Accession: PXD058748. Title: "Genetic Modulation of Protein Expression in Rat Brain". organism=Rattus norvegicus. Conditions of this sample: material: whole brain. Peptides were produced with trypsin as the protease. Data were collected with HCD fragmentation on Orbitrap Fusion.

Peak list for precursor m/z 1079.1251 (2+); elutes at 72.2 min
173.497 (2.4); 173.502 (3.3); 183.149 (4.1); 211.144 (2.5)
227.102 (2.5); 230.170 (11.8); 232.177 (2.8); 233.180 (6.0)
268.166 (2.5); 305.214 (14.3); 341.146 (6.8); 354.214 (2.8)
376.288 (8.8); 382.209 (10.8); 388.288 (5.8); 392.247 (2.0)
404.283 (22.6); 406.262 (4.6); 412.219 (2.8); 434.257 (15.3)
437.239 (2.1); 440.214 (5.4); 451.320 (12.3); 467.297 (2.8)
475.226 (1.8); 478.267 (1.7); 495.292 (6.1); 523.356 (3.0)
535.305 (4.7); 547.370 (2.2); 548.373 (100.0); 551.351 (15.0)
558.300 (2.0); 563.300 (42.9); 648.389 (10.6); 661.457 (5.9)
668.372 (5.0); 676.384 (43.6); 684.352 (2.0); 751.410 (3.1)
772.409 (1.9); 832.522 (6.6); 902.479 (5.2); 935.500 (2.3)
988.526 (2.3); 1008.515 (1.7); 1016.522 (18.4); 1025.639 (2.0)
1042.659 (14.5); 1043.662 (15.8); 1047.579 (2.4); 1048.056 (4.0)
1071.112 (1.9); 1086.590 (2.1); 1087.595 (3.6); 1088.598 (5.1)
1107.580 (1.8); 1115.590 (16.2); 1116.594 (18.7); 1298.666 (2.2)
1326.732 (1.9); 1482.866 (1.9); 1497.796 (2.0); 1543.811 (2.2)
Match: [+304.2071]-EELPENVPIGNIPK[+304.2071] [confident]
Calculated monoisotopic mass: 2156.2338 Da | Matched intensity: 73% | Backbone bonds with an ion: 10 of 13 | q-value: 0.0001 | From protein: Protocadherin 9 (Pcdh9, A0A8I5ZK96) | Species: Rattus norvegicus | Measured neutral mass: 2156.236 Da | Order not shown by the fragments: P4-E5, P8-I9, G10-N11
Fragment matches:
183.15: int LP-CO
211.14: int LP
227.10: int PE
268.17: int PIG
305.21: whole tag
341.15: int PEN
382.21: int PIGN
406.26: a1
434.26: b1
440.21: int PENV
451.32: y1
495.29: int PIGNI
535.31: a2
548.37: y2
563.30: b2
648.39: a3
661.46: y3
676.38: b3
832.52: y5
902.48: b5
988.53: a6
1016.52: b6
1025.64: y7-NH3
1042.66: y7
1043.66: y7+i
1087.60: a7
1115.59: b7
1116.59: b7+i